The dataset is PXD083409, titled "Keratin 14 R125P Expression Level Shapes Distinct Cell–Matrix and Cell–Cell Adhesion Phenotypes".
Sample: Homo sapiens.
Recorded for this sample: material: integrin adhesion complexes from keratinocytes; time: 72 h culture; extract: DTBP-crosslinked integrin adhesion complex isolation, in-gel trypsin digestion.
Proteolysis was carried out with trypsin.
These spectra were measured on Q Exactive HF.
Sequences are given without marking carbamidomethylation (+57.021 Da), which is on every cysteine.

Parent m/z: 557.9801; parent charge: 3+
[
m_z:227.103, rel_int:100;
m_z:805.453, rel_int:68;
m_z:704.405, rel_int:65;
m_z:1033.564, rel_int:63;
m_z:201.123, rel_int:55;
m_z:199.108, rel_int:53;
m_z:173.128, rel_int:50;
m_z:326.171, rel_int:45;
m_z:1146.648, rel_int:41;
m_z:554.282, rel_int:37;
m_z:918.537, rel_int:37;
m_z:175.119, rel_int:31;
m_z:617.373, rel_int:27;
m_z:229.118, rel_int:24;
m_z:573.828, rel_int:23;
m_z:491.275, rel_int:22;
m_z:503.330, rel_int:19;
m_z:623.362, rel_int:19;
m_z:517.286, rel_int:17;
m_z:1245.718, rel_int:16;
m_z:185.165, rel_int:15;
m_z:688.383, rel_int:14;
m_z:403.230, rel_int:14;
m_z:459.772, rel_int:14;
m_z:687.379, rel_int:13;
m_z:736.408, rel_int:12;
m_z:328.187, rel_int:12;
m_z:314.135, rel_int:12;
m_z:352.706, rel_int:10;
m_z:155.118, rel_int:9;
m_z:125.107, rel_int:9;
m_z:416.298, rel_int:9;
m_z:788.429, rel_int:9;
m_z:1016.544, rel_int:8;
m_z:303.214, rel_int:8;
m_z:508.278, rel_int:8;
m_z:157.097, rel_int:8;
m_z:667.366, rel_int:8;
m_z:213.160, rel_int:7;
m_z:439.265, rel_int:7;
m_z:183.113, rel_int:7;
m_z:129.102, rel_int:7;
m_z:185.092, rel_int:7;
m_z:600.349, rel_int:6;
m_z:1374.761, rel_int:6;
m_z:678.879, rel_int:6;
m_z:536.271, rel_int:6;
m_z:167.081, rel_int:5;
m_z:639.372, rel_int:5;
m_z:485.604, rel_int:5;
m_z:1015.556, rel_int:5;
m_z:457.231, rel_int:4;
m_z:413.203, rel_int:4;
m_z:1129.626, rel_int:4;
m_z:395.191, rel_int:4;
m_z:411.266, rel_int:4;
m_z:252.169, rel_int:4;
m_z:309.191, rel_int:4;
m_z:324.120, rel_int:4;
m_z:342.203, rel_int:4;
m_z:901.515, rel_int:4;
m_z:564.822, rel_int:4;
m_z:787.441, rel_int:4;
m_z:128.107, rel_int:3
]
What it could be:
#1 LSPEVLDLTSNSLKR	99%
Theoretical neutral mass: 1670.9203 Da
Intensity explained: 94%
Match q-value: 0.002
Protein's organism: Homo sapiens
Interpreted peaks:
227.10: PE internal
805.45: y(7)
704.41: y(6)
1033.56: y(9)
201.12: b(2)
199.11: PE-CO internal
173.13: a(2)
326.17: PEV internal
1146.65: y(10)
554.28: PEVLD internal
918.54: y(8)
175.12: y(1)
617.37: y(5)
229.12: EV internal
573.83: y(10)^2+
491.28: y(13)^3+
503.33: y(4)
623.36: y(11)^2+
517.29: y(9)^2+
1245.72: y(11)
185.17: VL-CO internal
403.23: y(7)^2+
459.77: y(8)^2+
687.38: y(6)-NH3
736.41: y(13)^2+
328.19: VLD internal
314.14: SPE internal
352.71: y(6)^2+
416.30: y(3)
788.43: y(7)-NH3
1016.54: y(9)-NH3
303.21: y(2)
508.28: b(5)-H2O
157.10: SP-CO internal
667.37: PEVLDL internal
213.16: VL internal
183.11: b(2)-H2O
185.09: SP internal
600.35: y(5)-NH3
1374.76: y(12)
678.88: y(12)-H2O^2+
167.08: SP-H2O internal
639.37: b(6)
1015.56: y(9)-H2O
457.23: EVLD internal
413.20: SPEV internal
1129.63: y(10)-NH3
252.17: y(4)^2+
309.19: y(5)^2+
342.20: EVL internal
901.52: y(8)-NH3
564.82: y(10)-H2O^2+
787.44: y(7)-H2O